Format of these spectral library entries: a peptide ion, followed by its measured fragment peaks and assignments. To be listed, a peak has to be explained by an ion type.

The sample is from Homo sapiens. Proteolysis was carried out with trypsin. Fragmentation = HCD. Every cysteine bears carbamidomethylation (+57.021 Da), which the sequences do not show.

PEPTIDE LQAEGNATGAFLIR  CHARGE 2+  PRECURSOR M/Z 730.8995
> 1330.6819|6.8 y13-NH3
> 1219.6451|100.0 y12
> 1202.6246|5.9 y12-NH3
> 1148.6084|37.6 y11
> 1019.5648|54.0 y10
> 962.5436|16.3 y9
> 848.5004|26.0 y8
> 777.4631|36.7 y7
> 676.4159|27.6 y6
> 665.3510|10.3 y13-H2O++
> 619.3954|5.0 y5
> 548.3574|7.6 y4
> 401.2872|6.1 y3
> 313.1874|23.8 b3
> 288.2032|7.6 y2
> 261.1599|6.2 internal FL
> 242.1502|78.5 b2
> 233.1649|8.8 internal FL-CO
> 227.1758|9.3 internal LI
> 225.1237|24.1 b2-NH3
> 214.1552|5.1 a2
> 201.0875|6.6 internal AE
> 200.1033|4.8 internal QA
> 199.1808|20.1 internal LI-CO
> 187.0717|6.4 internal EG
> 175.1192|21.2 y1
> 173.0923|9.4 internal AT
> 159.0767|4.8 internal TG
> 120.0812|27.0 Imm-F
> 102.0555|8.5 Imm-E
> 101.0715|8.9 Imm-Q
How sure: 99%